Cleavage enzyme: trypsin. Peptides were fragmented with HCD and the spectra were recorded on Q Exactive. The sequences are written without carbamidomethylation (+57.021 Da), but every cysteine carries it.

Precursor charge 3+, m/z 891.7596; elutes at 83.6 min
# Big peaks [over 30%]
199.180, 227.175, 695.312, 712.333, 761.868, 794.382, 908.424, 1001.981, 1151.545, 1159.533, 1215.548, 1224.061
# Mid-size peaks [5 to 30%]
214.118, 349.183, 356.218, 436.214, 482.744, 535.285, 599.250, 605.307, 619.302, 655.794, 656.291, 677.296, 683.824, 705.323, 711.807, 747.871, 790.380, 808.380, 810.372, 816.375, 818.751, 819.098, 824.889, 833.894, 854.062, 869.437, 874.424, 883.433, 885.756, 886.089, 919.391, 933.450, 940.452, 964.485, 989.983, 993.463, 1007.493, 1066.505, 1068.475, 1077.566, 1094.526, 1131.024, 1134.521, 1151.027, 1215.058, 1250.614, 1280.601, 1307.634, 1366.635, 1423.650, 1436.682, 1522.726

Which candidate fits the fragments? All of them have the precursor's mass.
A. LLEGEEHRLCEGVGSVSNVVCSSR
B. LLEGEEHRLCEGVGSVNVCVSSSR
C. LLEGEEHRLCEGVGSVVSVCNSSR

B

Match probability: 0.99
Interpreted peaks:
349.183	y_3+ +SSR
436.214	y_4+ +S
535.285	y_5+ +V
695.312	y_6+ +C
794.382	y_7+ +V
908.424	y_8+ +N
1007.493	y_9+ +V
1094.526	y_10+ +S
1151.545	y_11+ +G
1250.614	y_12+ +V
1307.634	y_13+ +G
1436.682	y_14+ +E
933.450	y_17++ +RLC
1001.981	y_18++ +H
1066.505	y_19++ +E
1131.024	y_20++ +E
1159.533	y_21++ +G
1224.061	y_22++ +E
816.375	y_22+++
1280.601	y_23++ +L
854.062	y_23+++
227.175	b_2+ +LL
356.218	b_3+ +E
808.380	b_7+
964.485	b_8+ +R
482.744	b_8++
1077.566	b_9+ +L
619.302	b_10++ +C
1366.635	b_11+ +E
683.824	b_11++
1423.650	b_12+ +G
712.333	b_12++
1522.726	b_13+ +V
761.868	b_13++
790.380	b_14++ +G
833.894	b_15++ +S
883.433	b_16++ +V
940.452	b_17++ +N
989.983	b_18++ +V
677.296	y_6-H2O+
1134.521	y_11-NH3+
993.463	y_18-NH3++
1151.027	y_21-NH3++
1215.058	y_22-H2O++
1215.548	y_22-NH3++
824.889	b_15-H2O++
874.424	b_16-H2O++
199.180	a_2+
885.756	prec-H2O+++
886.089	prec-NH3+++
214.118	VN internal